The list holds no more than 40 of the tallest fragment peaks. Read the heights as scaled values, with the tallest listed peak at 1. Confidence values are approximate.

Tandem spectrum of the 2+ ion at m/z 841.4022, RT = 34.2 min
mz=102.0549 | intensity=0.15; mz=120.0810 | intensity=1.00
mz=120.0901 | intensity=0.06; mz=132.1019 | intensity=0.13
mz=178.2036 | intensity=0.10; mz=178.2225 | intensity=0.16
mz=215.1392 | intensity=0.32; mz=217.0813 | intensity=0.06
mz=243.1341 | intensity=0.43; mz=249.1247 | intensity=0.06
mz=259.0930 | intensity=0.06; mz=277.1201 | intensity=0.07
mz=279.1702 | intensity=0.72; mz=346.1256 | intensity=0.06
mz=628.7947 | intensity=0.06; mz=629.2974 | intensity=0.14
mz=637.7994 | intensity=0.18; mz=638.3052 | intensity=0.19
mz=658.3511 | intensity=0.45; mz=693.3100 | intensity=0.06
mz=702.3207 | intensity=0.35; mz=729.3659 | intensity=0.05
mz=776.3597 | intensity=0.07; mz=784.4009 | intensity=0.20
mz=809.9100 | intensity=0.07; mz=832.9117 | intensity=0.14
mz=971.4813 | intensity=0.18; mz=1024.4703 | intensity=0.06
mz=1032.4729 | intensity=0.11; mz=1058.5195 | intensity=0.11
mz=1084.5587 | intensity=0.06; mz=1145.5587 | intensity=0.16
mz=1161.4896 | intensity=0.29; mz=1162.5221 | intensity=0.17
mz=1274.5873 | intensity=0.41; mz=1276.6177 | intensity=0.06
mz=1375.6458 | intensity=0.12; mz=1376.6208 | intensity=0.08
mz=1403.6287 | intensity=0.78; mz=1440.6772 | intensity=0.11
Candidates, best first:
  LESTARPSESSEEFL | 99%
Modifications: none
Molecular formula: C71H112N18O29
Theoretical neutral mass: 1680.7843 Da
Bonds covered: 8 of 14
Specificity: one end was not made by the enzyme
Explained peaks:
132.1019 y1
279.1702 y2
243.1341 b2
658.3511 b6
971.4813 b9
1058.5195 b10
1145.5587 b11
1274.5873 b12
637.7994 b12^2+
1403.6287 b13
702.3207 b13^2+
693.3100 y6-H2O
1162.5221 y10-H2O
628.7947 b12-H2O^2+
215.1392 a2
1375.6458 a13
217.0813 internal ES
249.1247 internal EF-CO
259.0930 internal EE
277.1201 internal EF
346.1256 internal SEE
102.0549 Imm-E
120.0810 Imm-F
638.3052 b12^2+ isotope

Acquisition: Sample details: run type: standard; material: synthetic tryptic peptide pool. Tandem mass spectra were obtained on Orbitrap Fusion ETD by means of HCD fragmentation. Origin: chemical peptide synthesis.